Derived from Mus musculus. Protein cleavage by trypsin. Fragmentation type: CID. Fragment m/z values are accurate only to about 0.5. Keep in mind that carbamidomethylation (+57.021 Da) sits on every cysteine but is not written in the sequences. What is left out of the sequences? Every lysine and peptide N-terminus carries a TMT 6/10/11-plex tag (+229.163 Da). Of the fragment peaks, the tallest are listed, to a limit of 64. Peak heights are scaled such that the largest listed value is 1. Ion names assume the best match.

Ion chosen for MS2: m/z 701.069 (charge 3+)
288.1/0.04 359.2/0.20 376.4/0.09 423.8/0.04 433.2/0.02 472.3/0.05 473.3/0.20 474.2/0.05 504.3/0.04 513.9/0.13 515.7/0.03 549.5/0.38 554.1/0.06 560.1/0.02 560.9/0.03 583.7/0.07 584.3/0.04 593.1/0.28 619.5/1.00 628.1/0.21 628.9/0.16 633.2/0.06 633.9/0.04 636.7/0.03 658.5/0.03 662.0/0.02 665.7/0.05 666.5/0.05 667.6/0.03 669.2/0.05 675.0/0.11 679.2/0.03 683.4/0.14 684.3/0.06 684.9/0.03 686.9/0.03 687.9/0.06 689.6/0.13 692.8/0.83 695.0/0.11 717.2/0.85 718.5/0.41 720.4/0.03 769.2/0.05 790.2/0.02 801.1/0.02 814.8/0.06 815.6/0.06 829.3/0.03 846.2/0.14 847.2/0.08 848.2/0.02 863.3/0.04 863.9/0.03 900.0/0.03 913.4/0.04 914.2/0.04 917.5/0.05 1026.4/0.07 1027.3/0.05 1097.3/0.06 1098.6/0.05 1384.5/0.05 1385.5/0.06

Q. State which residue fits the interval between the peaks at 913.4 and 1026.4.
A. The separation is 113.0, consistent with leucine or isoleucine (L/I) at residue mass 113.1.

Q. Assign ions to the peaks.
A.
m/z 376.4: y1 +K
m/z 473.3: y2 +P
m/z 717.2: y4 +PF
m/z 846.2: y5 +E
m/z 423.8: y5(2+)
m/z 917.5: y6 +A
m/z 686.9: y11(2+)
m/z 472.3: b2 +EL
m/z 913.4: b6
m/z 1026.4: b7 +L
m/z 513.9: b7(2+)
m/z 549.5: b8(2+) +A
m/z 593.1: b9(2+) +S
m/z 628.1: b10(2+) +A
m/z 692.8: b11(2+) +E
m/z 814.8: b13(2+) +PF
m/z 829.3: y5-17
m/z 619.5: b10-18(2+)
m/z 695.0: p-18(3+)
m/z 474.2: y2 M+1
m/z 847.2: y5 M+1
m/z 1027.3: b7 M+1

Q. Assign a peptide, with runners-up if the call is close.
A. ELEQALLASAEPFPK
Confidence: 0.99

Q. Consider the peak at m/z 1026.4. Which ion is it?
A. m/z: 1026.4 | Ion: b7 | Description: the first 7 residues (ELEQALL), charge 1+

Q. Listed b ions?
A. b2, b6, b7, b8, b9, b10, b11 and b13.

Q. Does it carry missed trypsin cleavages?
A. No.